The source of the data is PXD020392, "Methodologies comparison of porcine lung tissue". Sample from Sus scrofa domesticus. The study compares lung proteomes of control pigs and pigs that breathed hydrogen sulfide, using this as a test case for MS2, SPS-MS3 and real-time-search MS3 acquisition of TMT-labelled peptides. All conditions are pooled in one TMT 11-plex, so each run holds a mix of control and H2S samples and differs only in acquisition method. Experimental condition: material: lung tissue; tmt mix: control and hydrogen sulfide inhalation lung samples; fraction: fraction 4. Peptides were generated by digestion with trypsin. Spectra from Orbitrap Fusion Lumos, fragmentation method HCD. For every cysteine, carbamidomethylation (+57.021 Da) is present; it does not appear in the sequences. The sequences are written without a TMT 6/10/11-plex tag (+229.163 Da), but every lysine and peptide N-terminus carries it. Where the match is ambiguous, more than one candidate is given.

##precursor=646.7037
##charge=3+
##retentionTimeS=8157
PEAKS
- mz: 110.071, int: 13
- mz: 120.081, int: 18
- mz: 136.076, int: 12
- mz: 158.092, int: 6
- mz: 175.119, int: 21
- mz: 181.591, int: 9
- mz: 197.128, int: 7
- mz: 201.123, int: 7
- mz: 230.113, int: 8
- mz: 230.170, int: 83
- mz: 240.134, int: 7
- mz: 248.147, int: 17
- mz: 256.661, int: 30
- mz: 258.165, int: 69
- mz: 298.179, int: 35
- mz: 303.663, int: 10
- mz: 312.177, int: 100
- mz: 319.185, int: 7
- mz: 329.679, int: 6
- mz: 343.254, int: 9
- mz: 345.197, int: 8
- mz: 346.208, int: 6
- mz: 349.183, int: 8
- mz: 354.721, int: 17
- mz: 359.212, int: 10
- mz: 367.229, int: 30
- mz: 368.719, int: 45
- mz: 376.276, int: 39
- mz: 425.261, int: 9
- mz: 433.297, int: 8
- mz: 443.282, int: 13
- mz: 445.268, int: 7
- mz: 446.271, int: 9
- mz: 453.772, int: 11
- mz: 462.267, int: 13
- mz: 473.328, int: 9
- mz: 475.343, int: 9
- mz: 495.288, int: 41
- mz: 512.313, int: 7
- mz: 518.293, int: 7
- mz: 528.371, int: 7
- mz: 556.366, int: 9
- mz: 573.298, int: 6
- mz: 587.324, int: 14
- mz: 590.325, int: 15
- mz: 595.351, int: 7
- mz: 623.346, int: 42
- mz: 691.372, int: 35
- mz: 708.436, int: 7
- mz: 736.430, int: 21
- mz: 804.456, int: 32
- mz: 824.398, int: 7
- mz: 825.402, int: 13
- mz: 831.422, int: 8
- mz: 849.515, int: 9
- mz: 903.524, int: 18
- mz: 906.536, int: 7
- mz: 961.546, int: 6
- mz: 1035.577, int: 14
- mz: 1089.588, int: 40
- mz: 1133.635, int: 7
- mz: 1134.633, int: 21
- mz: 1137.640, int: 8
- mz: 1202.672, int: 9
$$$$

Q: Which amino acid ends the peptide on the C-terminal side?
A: R, arginine.

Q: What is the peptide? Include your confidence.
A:
1. HQQLLGEVLTQLSSR (confidence 0.99)

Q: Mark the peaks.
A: immonium H 110.071; y1-NH3 158.092; y1 175.119; internal LS 201.123; internal TQ 230.113; intact tag 230.170; b2++ 248.147; b3-NH3++ 303.663; b3++ 312.177; y3 349.183; b1 367.229; b4++ 368.719; b5++ 425.261; b6++ 453.772; y4 462.267; b2 495.288; b7++ 518.293; y5-NH3 573.298; y5 590.325; a3 595.351; b3 623.346; y6 691.372; a4 708.436; b4 736.430; y7 804.456; b5 849.515; y8 903.524; b6 906.536; b7 1035.577; y10 1089.588; y11 1202.672

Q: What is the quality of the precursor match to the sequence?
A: Theoretical m/z = 646.7038, thus error = -0.2 ppm.

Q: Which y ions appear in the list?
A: y1, y3, y4, y5, y6, y7, y8, y10 and y11.

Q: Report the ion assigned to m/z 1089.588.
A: Assignment for m/z 1089.588: y10, i.e. the last 10 residues (GEVLTQLSSR), charge 1+.

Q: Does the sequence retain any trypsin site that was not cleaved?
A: None were missed.